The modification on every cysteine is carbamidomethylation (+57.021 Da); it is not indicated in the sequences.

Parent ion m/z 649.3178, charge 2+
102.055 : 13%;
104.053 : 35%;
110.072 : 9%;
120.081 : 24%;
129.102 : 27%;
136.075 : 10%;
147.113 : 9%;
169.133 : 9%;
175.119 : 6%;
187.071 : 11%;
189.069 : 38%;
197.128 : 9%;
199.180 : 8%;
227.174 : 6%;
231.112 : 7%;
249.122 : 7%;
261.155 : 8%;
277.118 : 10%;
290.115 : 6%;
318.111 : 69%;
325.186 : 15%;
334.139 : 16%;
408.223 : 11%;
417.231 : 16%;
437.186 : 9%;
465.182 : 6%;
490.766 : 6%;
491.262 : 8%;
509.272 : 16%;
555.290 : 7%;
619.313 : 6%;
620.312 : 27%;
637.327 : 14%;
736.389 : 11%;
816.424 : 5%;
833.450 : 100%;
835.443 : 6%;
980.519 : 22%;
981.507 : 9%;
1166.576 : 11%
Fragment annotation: y(1) at 147.113, y(2) at 261.155, y(3) at 408.223, y(4) at 509.272, y(5) at 637.327, y(6) at 736.389, y(7) at 833.450, y(7)++ at 417.231, y(8) at 980.519, y(8)++ at 490.766, y(9)++ at 555.290, y(10) at 1166.576, b(2) at 189.069, b(3) at 318.111, b(4) at 465.182, y(1)-H2O at 129.102, y(4)-H2O at 491.262, y(5)-H2O at 619.313, y(5)-NH3 at 620.312, y(7)-NH3 at 816.424, a(3) at 290.115, a(4) at 437.186, PV-CO internal at 169.133, GE internal at 187.071, PV internal at 197.128, TF-H2O internal at 231.112, TF internal at 249.122, EF internal at 277.118, PVQ internal at 325.186, GEF internal at 334.139, imm(E) at 102.055, imm(M) at 104.053, imm(F) at 120.081
Call: MGEFPVQTFNK
Estimated probability: 0.99
Alternative assignments: nothing close
Mods: none
Bond coverage: 10 of 10
Protein match: Acyl-CoA dehydrogenase, short-chain specific (BATR1942_07185, A0ABM5LX68)
Order not shown by the fragments: none

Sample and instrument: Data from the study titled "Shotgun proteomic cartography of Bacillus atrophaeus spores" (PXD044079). Organism(s): Bacillus atrophaeus ATCC 9372. Conditions of this sample: strain: ATCC 9372; material: spores; extract: SDS-PAGE single band, trypsin digest. Proteins were proteolysed with trypsin. What were the spectra measured on? Q Exactive HF.